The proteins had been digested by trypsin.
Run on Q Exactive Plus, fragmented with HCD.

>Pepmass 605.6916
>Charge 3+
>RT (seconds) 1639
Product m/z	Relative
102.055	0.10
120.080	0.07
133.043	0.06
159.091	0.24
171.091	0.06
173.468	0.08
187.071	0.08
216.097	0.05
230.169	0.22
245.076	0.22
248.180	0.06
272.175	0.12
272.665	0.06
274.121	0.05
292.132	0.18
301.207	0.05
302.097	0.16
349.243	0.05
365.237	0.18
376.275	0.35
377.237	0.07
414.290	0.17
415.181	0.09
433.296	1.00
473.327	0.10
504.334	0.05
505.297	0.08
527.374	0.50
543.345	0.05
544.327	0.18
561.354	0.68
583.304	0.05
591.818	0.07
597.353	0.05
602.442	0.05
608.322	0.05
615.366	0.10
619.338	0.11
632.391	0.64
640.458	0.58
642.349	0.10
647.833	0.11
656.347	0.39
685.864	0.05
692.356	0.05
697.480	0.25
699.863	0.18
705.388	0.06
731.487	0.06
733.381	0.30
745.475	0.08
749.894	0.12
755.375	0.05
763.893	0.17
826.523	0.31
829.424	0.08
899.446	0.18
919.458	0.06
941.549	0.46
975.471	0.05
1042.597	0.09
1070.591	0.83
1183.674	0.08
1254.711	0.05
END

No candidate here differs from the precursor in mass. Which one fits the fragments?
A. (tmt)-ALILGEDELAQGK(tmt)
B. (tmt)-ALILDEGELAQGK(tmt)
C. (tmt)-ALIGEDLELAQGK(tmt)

The answer is A. Matched b and y fragment ions: 15 for A, 13 for B and 12 for C.

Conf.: high
Peaks accounted for: 376.28 y1 | 433.30 y2 | 561.35 y3 | 632.39 y4 | 745.48 y5 | 301.21 b1 | 414.29 b2 | 527.37 b3 | 640.46 b4 | 697.48 b5 | 826.52 b6 | 941.55 b7 | 1070.59 b8 | 1183.67 b9 | 1254.71 b10 | 543.35 y3-H2O | 544.33 y3-NH3 | 272.67 y3-NH3^2 | 615.37 y4-NH3 | 1042.60 a8 | 187.07 internal-GE | 245.08 internal-ED | 302.10 internal-GED | 415.18 internal-LGED | 102.06 Imm-E | 230.17 whole tag